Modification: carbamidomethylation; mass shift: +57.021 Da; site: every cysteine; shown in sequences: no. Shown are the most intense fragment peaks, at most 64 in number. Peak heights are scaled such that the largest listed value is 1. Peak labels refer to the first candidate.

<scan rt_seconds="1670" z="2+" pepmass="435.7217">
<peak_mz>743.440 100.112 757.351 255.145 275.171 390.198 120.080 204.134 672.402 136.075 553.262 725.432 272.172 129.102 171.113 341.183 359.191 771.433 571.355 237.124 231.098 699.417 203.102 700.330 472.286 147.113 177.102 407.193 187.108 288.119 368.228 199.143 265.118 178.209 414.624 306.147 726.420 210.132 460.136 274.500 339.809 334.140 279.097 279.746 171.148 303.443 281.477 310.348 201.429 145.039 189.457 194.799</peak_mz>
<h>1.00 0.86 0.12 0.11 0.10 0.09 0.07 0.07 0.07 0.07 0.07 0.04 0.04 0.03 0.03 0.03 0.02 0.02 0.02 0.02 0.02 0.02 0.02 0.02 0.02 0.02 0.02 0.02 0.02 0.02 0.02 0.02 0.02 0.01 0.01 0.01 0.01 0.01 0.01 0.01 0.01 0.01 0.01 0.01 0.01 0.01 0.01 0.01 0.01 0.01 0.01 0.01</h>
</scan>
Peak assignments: y1 = 147.113, y2 = 204.134, y3 = 275.171, y4 = 390.198, y5 = 553.262, y6 = 700.330, y7 = 757.351, b2 = 171.113, y1-H2O = 129.102, y2-NH3 = 187.108, Imm-F = 120.080, Imm-Y = 136.075
Proposed sequence: IGFYDAGK [very strong, 99%]
Modifications: none
Monoisotopic mass: 869.4283 Da
Precursor mass error: +0.6 ppm
Intensity explained: 21%
Protein's organism: Flavobacterium johnsoniae
Precursor neutral mass: 869.429 Da
Order not shown by the fragments: none

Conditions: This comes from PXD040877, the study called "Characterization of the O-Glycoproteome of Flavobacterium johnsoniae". The sample analysed here came from Flavobacterium johnsoniae UW101. The protease here was trypsin. Spectrometer: Orbitrap Fusion Lumos.